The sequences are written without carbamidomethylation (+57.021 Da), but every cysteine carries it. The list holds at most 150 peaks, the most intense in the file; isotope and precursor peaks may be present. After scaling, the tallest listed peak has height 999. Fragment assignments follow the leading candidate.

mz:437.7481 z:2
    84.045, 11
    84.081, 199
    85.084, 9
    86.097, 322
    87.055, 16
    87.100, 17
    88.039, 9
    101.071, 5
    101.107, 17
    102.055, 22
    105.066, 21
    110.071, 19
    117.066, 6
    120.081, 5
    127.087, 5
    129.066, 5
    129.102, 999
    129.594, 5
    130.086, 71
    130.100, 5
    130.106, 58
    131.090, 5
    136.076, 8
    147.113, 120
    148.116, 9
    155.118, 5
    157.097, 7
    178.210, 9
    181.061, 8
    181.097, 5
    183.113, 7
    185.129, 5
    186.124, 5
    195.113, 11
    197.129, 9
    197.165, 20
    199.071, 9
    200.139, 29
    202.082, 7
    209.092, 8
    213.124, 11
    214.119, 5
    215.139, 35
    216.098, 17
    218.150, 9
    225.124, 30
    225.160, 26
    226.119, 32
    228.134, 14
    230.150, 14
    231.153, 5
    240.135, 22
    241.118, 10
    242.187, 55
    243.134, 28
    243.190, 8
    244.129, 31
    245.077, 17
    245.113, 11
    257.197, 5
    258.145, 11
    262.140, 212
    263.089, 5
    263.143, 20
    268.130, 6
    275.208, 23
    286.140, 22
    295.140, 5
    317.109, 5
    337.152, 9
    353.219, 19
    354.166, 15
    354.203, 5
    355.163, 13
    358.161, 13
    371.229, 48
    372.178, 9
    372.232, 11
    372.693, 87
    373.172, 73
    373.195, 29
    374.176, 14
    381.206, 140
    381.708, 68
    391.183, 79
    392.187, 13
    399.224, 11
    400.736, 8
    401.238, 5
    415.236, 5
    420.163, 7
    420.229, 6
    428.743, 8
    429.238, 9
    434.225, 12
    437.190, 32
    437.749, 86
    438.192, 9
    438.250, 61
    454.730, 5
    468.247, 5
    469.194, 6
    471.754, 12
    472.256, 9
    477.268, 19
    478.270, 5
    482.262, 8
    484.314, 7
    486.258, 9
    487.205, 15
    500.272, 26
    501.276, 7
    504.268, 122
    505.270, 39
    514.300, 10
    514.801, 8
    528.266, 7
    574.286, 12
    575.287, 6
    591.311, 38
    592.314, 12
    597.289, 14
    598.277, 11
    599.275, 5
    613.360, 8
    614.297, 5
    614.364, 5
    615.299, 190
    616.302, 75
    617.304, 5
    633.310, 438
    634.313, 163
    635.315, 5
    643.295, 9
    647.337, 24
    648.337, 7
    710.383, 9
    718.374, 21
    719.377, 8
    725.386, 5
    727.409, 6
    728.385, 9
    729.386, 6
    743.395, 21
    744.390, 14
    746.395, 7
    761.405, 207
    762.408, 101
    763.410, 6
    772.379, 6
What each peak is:
| m/z | ion |
|---|---|
| 147.11 | y1 |
| 504.27 | y4 |
| 633.31 | y5 |
| 746.40 | y6 |
| 242.19 | b2 |
| 371.23 | b3 |
| 500.27 | b4 |
| 615.30 | b5 |
| 728.39 | b6 |
| 129.10 | y1-18 |
| 130.09 | y1-17 |
| 486.26 | y4-18 |
| 225.16 | b2-17 |
| 353.22 | b3-18 |
| 354.20 | b3-17 |
| 482.26 | b4-18 |
| 597.29 | b5-18 |
| 598.28 | b5-17 |
| 101.11 | a1 |
| 428.74 | p-18^2 |
| 429.24 | p-17^2 |
| 437.75 | p^2 |
| 354.17 | int. LEE-18 |
| 358.16 | int. EN[+0.9840]I |
| 372.18 | int. LEE |
| 487.21 | int. LEEN[+0.9840] |
| 84.05 | Imm-E-18 |
| 84.08 | Imm-K-17 |
| 86.10 | Imm-L/I |
| 102.06 | Imm-E |
| 85.08 | Imm-K-17 isotope |
| 87.10 | Imm-L/I isotope |
| 131.09 | y1-17 isotope |
| 148.12 | y1 isotope |
| 243.19 | b2 isotope |
| 372.23 | b3 isotope |
| 438.25 | p^2 isotope |
| 501.28 | b4 isotope |
| 505.27 | y4 isotope |
| 599.28 | b5-17 isotope |
| 616.30 | b5 isotope |
| 617.30 | b5 2nd isotope |
| 634.31 | y5 isotope |
| 635.32 | y5 2nd isotope |
| 729.39 | b6 isotope |
Ranked matches:
1. KLEEN[+0.9840]IK	0.50
2. LKEEN[+0.9840]IK	0.50
Measured neutral mass: 873.482 Da

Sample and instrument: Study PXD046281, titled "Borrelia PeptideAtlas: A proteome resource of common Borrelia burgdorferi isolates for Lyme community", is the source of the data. Derived from Borreliella burgdorferi.